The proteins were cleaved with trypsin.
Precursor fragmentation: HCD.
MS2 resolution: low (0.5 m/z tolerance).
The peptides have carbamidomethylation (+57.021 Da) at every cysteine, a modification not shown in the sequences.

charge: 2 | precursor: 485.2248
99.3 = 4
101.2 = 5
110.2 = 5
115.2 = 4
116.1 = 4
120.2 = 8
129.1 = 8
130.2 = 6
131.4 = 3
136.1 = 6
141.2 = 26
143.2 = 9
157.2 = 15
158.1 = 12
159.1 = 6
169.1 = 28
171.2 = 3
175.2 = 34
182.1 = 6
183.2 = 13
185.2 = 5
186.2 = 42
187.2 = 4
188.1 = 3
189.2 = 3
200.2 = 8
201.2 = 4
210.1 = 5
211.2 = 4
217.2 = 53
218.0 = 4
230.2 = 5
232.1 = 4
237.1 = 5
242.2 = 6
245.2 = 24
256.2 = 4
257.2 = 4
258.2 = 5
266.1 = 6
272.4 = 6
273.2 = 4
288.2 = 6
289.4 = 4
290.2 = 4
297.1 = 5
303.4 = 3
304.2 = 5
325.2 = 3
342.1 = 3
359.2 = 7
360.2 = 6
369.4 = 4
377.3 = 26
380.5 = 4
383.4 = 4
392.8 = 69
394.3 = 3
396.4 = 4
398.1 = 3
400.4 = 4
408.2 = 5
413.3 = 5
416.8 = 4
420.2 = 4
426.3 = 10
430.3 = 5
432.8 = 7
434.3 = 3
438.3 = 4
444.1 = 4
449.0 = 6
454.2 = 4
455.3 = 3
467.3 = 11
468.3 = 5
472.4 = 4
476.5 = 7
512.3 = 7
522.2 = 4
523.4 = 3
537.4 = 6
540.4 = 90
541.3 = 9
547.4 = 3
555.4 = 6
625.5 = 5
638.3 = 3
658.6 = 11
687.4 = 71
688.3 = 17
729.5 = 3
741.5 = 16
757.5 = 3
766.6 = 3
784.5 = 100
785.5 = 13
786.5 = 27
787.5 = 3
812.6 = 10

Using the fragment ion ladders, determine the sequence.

Precursor m/z = 485.2248, charge = 2+, neutral mass = 968.435 Da.

y series, reading in from the C-terminus, initial value water plus a proton (19.018):
y1 175.2: +156.2 = R
y2 290.2: +115.0 = D
y3 377.3: +87.1 = S
y4 540.4: +163.1 = Y
y5 687.4: +147.0 = F
y6 784.5: +97.1 = P
Last y ion to MH+: 184.9 = a gap that may be A + N, or G + K/Q (this step gives no order)

Reading from the N-terminal end, the b series starts at a proton (1.007):
b2 186.2: +185.2 = a gap that may be A + N, or G + K/Q (this step gives no order)
b4 430.3: +244.1 = a gap that may be D + E, or F + P, or L/I + M, or M(+15.99) + P (this step gives no order)

Partial sequence: <185.2>PFYSDR.

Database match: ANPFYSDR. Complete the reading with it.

The gap of 185.2 is AN, calculated 185.080.
The whole peptide comes to 968.435 Da, against 968.435 measured.

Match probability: 0.99
Fragment annotation: 120.2 Imm-F; 136.1 Imm-Y; 157.2 y1-H2O; 169.1 b2-NH3; 175.2 y1; 186.2 b2; 266.1 b3-NH3; 290.2 y2; 359.2 y3-H2O; 377.3 y3; 392.8 y6++; 430.3 b4; 540.4 y4; 541.3 y4 iso1; 687.4 y5; 688.3 y5 iso1; 784.5 y6; 785.5 y6 iso1